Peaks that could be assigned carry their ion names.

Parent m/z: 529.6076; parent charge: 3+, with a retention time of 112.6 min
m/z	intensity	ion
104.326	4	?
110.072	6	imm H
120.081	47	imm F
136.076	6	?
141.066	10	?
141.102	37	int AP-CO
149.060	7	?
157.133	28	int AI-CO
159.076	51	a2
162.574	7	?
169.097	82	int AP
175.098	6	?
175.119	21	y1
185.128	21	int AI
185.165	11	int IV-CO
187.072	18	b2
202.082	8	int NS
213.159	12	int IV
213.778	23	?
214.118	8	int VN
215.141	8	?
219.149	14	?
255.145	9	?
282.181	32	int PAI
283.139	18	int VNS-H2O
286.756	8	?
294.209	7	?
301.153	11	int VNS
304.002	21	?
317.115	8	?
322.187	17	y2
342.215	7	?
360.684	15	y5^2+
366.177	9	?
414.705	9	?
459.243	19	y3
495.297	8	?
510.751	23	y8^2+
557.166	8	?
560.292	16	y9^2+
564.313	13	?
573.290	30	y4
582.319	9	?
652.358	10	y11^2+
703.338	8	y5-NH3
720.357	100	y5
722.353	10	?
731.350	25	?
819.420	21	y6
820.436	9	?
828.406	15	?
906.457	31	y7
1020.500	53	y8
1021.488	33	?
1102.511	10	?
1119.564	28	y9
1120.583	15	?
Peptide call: DAPAIVNSVFNHFR (99%)
Mods: none
Elemental formula: C72H107N21O20
Monoisotopic mass: 1585.8001 Da
Mass error: +0.5 ppm
Matched intensity: 71%
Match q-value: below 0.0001
Observed mass: 1585.801 Da

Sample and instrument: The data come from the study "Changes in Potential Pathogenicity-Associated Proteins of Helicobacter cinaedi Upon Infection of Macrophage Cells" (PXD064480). The sample analysed here came from Helicobacter cinaedi CCUG 18818 = ATCC BAA-847. Enzyme: trypsin. The peptides were measured on Q Exactive HF.